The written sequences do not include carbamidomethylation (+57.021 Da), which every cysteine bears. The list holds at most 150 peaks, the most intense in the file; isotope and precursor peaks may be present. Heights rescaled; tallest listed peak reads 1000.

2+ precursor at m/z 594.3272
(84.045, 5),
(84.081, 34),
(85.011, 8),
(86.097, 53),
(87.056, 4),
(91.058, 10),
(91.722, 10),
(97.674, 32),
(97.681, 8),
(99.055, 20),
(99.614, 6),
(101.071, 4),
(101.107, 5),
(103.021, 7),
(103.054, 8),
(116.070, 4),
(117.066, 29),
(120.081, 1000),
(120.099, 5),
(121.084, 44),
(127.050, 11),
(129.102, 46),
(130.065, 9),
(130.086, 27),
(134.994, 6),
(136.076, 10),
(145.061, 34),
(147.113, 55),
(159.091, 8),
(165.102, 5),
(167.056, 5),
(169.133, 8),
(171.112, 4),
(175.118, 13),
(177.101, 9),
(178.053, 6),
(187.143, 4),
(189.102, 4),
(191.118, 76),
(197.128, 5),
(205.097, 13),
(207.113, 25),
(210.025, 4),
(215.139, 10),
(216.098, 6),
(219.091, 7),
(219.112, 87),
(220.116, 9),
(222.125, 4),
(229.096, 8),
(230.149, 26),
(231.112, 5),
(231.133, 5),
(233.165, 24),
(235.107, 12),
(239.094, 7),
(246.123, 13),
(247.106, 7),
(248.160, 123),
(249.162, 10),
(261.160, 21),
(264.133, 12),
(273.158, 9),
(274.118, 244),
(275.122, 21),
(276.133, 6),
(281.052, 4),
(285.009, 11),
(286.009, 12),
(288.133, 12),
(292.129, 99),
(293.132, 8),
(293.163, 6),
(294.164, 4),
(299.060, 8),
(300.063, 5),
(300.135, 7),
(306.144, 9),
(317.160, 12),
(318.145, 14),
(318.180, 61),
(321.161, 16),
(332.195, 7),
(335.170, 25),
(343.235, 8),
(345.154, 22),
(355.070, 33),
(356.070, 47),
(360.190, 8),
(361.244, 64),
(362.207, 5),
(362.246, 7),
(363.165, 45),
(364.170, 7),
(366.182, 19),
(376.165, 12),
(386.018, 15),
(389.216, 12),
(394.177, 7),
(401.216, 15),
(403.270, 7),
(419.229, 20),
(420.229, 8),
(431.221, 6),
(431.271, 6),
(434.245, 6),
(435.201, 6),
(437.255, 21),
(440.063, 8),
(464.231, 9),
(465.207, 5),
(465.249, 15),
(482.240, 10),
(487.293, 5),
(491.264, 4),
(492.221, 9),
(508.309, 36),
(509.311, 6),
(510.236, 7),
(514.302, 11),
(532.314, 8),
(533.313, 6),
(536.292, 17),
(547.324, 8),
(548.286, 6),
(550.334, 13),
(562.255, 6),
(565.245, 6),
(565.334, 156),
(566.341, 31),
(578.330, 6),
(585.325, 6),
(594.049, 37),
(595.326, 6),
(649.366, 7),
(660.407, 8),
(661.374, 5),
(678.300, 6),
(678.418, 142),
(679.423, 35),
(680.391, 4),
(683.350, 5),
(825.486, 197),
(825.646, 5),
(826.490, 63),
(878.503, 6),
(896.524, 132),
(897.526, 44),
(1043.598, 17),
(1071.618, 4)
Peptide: GSFAFLGFLTK
Estimated confidence: almost certain
Modifications: none | Molecular formula: C59H86N12O14 | Monoisotopic mass: 1186.6386 Da | Precursor error: +1.0 ppm | Explained intensity: 82% | Source protein: Uncharacterized protein (LtaPh_3538400, A0A640KV72) | Residues: 92-102 | Protein's organism: Leishmania tarentolae | Order not shown by the fragments: G1-S2
Interpreted peaks:
| m/z | ion |
|---|---|
| 84.08 | K-NH3 immonium |
| 86.10 | L/I immonium |
| 101.11 | K immonium |
| 117.07 | a2 |
| 120.08 | F immonium |
| 121.08 | F immonium isotope |
| 127.05 | b2-H2O |
| 129.10 | y1-H2O |
| 130.09 | y1-NH3 |
| 145.06 | b2 |
| 147.11 | y1 |
| 171.11 | int LG |
| 177.10 | int GF-CO |
| 187.14 | int LT-CO |
| 191.12 | int FA-CO |
| 197.13 | int LT-H2O |
| 205.10 | int GF |
| 207.11 | int SF-CO |
| 215.14 | int LT |
| 219.11 | int FA |
| 220.12 | int FA isotope |
| 230.15 | y2-H2O |
| 231.13 | y2-NH3 |
| 233.17 | int FL-CO |
| 235.11 | int SF |
| 248.16 | y2 |
| 249.16 | y2 isotope |
| 261.16 | int FL |
| 264.13 | a3 |
| 274.12 | b3-H2O |
| 275.12 | b3-H2O isotope |
| 288.13 | int SFA-H2O |
| 292.13 | b3 |
| 293.13 | b3 isotope |
| 306.14 | int SFA |
| 318.18 | int FLG |
| 332.20 | int AFL |
| 335.17 | a4 |
| 343.24 | y3-H2O |
| 345.15 | b4-H2O |
| 361.24 | y3 |
| 362.21 | int FLT |
| 362.25 | y3 isotope |
| 363.17 | b4 |
| 364.17 | b4 isotope |
| 366.18 | int FAF |
| 389.22 | int AFLG |
| 419.23 | int GFLT |
| 420.23 | int GFLT isotope |
| 465.25 | int FLGF |
| 482.24 | a5 |
| 492.22 | b5-H2O |
| 508.31 | y4 |
| 509.31 | y4 isotope |
| 510.24 | b5 |
| 547.32 | y5-H2O |
| 565.33 | y5 |
| 566.34 | y5 isotope |
| 585.33 | precursor-H2O^2 |
| 660.41 | y6-H2O |
| 678.42 | y6 |
| 679.42 | y6 isotope |
| 825.49 | y7 |
| 826.49 | y7 isotope |
| 896.52 | y8 |
| 897.53 | y8 isotope |
| 1043.60 | y9 |

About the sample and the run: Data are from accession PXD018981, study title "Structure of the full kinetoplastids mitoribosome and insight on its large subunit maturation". Organisms in this study: Leishmania tarentolae and Trypanosoma cruzi cruzi. The protein sample was treated with trypsin for digestion. Acquisition: HCD on Q Exactive.